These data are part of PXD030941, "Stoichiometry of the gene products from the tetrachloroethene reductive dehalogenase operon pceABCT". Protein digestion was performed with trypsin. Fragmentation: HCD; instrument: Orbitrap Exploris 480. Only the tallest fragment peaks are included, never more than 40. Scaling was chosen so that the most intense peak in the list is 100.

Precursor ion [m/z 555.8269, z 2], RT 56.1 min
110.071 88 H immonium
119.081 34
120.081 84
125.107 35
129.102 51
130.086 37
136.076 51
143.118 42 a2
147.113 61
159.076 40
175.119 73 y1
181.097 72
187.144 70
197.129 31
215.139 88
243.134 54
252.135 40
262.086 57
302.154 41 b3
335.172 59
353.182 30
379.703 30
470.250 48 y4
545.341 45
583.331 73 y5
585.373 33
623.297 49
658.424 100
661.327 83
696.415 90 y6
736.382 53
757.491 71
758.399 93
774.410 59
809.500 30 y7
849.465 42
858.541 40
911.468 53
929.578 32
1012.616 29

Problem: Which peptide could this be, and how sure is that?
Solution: LGMIILHTGR (confidence 99%)

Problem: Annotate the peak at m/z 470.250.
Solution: Peak at m/z 470.250, assigned y4: the last 4 residues (HTGR), charge 1+.

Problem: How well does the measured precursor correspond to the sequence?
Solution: The calculated value is m/z 555.8262, and the resulting error is +1.2 ppm.